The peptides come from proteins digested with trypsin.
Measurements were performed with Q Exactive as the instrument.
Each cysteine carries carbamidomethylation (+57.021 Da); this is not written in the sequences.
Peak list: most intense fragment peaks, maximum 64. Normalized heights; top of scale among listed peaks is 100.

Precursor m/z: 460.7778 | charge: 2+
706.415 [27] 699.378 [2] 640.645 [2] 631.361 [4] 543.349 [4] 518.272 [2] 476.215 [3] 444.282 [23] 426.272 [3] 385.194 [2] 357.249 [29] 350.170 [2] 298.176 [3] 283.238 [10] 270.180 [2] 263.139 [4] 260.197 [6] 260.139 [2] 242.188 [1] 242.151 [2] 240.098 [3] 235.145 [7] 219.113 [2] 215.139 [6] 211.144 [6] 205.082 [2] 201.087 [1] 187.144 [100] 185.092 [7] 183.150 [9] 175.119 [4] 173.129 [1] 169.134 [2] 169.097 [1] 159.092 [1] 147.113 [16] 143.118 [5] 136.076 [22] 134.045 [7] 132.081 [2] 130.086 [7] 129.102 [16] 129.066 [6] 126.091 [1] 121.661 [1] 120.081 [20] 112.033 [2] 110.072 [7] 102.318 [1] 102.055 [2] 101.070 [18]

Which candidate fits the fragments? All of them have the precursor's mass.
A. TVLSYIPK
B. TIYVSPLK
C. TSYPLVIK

TIYVSPLK, choice B. Ion types: b and y; matched: 2 for A, 7 for B and 2 for C.

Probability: 99%
Peak annotations: a2 = 187.144, y3 = 357.249, y6 = 706.415, y4 = 444.282, Imm-Y = 136.076, y1 = 147.113, y1-H2O = 129.102, internal PL-CO = 183.150, internal YV-CO = 235.145, y1-NH3 = 130.086, internal SP = 185.092, b2 = 215.139, internal PL = 211.144, y2 = 260.197, y5 = 543.349, internal YV = 263.139, internal SPL = 298.176, y4-H2O = 426.272, internal YVS = 350.170, y2-H2O = 242.188